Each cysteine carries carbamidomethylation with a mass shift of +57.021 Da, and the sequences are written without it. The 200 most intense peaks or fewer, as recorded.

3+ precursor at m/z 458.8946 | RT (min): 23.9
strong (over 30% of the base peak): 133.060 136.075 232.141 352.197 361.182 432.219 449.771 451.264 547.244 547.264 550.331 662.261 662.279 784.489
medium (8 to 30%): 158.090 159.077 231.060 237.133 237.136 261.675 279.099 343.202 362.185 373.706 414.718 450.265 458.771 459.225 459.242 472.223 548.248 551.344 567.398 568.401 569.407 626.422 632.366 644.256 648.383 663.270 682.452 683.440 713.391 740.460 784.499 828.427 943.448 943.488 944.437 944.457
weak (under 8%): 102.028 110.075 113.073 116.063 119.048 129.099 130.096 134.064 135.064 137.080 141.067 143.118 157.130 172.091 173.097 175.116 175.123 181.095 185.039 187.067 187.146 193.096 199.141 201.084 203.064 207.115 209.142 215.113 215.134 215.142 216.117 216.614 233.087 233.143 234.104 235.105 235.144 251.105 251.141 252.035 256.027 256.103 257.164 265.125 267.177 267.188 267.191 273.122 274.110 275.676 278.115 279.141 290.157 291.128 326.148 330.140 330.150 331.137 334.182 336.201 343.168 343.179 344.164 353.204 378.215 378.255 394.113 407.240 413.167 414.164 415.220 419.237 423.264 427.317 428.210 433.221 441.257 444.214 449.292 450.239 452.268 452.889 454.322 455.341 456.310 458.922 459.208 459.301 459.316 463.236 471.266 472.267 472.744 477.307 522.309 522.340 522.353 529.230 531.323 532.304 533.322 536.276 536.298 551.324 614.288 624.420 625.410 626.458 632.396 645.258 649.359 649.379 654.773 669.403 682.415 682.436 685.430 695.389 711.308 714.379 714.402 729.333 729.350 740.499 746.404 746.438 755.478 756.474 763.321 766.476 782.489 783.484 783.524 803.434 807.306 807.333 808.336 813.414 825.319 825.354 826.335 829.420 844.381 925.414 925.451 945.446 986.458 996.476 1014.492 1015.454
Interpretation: TIHVVYDDAEGR - 0.99
Modified residues: none
Formula: C59H91N17O21
Precursor mass error: +3.2 ppm
Explained intensity: 52%
Bond coverage: 10 of 11
Precursor neutral mass: 1373.662 Da
Order not shown by the fragments: T1-I2
Labelled peaks:
  361.182 y3
  550.331 b5
  136.075 immonium Y
  432.219 y4
  451.264 b4
  352.197 b3
  547.244 y5
  232.141 y2
  662.279 y6
  279.099 internal-YD
  943.448 b8
  828.427 b7
  713.391 b6
  237.133 internal-HV
  414.718 b7(2+)
  944.457 b8 isotope
  231.060 internal-DD
  548.248 y5 isotope
  551.344 b5 isotope
  644.256 y6-H2O
  362.185 y3 isotope
  944.437 b8 isotope
  158.090 y1-NH3
  159.077 internal-DA-CO
  472.223 b8(2+)
  175.116 y1
  343.168 y3-H2O
  187.146 a2
  452.268 b4 isotope
  187.067 internal-DA
  209.142 internal-HV-CO
  353.204 b3 isotope
  829.420 b7 isotope
  825.354 y7
  1014.492 b9
  265.125 y5-H2O(2+)
  336.201 internal-HVV
  433.221 y4 isotope
  137.080 immonium Y isotope
  201.084 internal-AE
  215.113 y2-NH3
  275.676 b5(2+)
  413.167 y7(2+)
  415.220 b7(2+) isotope
  529.230 y5-H2O
  695.389 b6-H2O
  714.402 b6 isotope
  172.091 y3-H2O(2+)
  199.141 internal-VV
  203.064 internal-DD-CO
  233.143 y2 isotope
  334.182 b3-H2O
  344.164 y3-NH3
  423.264 a4
  452.889 precursor-H2O(3+)
  463.236 b8-H2O(2+)
  522.340 a5
  645.258 y6-H2O isotope
  925.451 b8-H2O
  181.095 y3(2+)
  215.142 b2
  216.614 y4(2+)
  251.105 internal-YD-CO
  449.292 internal-IHVV
  807.333 y7-H2O
  808.336 y7-H2O isotope
  945.446 b8 2nd isotope
  996.476 b9-H2O

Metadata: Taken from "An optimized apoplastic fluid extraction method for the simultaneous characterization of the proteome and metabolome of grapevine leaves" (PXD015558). The specimen is from Vitis vinifera. Conditions of this sample: material: leaf apoplastic fluid; extract: apoplastic proteins, methanol/ammonium acetate precipitated, in-gel trypsin digest. The digestion used trypsin. The peptides were measured on TripleTOF 6600.